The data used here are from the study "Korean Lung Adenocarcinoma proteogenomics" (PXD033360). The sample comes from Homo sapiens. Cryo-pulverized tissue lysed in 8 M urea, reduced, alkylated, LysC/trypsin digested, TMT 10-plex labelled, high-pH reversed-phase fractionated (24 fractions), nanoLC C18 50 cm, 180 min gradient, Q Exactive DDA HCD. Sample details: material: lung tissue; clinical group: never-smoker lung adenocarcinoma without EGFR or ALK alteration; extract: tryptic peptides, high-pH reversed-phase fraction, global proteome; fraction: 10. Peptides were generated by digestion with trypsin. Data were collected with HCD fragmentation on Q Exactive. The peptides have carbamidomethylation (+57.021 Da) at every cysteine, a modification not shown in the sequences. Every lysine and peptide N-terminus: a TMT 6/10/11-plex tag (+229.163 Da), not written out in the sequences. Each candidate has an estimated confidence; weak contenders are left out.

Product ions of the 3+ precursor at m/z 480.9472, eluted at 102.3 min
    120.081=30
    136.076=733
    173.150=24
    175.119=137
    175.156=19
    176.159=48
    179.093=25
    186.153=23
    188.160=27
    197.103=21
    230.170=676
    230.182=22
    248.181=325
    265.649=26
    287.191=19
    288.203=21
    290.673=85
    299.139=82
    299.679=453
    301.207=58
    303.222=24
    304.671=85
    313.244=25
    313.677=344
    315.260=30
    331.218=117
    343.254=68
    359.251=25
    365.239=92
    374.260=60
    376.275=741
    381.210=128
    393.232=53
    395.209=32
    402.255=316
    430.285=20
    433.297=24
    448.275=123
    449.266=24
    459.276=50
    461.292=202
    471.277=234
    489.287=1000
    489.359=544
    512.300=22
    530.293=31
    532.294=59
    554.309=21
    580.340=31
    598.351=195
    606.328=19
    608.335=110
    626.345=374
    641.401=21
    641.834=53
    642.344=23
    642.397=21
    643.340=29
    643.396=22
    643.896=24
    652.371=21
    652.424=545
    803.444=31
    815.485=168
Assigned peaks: y1 376.275, y2 489.359, y3 652.424, y4 815.485, b1 331.218, b2 402.255, b3 489.287, b4 626.345, b4^2 313.677, b5^2 395.209, y1-NH3 359.251, b3-H2O 471.277, b4-H2O 608.335, b4-H2O^2 304.671, a1 303.222, a2 374.260, a3 461.292, a4 598.351, immonium Y 136.076, cleaved tag 230.170
Putative peptide: TASHYYIK (very high, 99%)
Molecular formula: C62[13C]8H107N13[15N]2O17; Intensity explained: 72%; Cleavages seen: 7 of 7; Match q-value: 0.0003; Protein: Activating signal cointegrator 1 complex subunit 3 (ASCC3, Q8N3C0); Protein's organism: Homo sapiens; Observed mass: 1439.820 Da